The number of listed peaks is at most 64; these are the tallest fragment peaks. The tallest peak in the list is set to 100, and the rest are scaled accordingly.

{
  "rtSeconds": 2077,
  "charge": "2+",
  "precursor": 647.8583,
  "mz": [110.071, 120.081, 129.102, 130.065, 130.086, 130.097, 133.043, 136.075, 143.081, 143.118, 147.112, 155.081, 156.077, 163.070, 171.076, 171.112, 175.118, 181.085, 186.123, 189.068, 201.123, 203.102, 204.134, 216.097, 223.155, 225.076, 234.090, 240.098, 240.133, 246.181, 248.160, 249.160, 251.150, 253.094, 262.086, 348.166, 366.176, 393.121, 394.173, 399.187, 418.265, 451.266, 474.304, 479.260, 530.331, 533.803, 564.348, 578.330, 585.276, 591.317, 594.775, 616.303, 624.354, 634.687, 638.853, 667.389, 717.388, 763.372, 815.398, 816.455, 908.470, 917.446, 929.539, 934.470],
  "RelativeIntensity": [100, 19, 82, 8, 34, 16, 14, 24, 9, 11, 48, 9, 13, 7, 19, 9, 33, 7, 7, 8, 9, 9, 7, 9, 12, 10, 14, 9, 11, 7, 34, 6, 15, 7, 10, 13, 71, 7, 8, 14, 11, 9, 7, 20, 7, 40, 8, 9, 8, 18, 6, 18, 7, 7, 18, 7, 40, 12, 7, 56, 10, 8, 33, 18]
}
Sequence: LDHLVNNAGITK (near certain, 99%)
Modified residues: none; Formula: C56H95N17O18; Theoretical neutral mass: 1293.7041 Da; Precursor error: -1.6 ppm; Explained intensity: 63%; Backbone bonds with an ion: 9 of 11; Neutral mass: 1293.702 Da
Fragment ions:
110.071 immonium H
129.102 y1-H2O
130.086 y1-NH3
143.118 GI-CO internal
147.112 y1
171.112 GI internal
201.123 a2
223.155 HL-CO internal
248.160 y2
251.150 HL internal
253.094 DH internal
348.166 b3-H2O
366.176 b3
418.265 y4
451.266 a4
479.260 b4
533.803 y10 2+
578.330 b5
591.317 y11 2+
638.853 p-H2O 2+
717.388 y7
816.455 y8
917.446 b9-NH3
929.539 y9
934.470 b9

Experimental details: Proteins were subjected to digestion with trypsin. The fragmentation method was HCD, and the measurements were made on Orbitrap Exploris 480.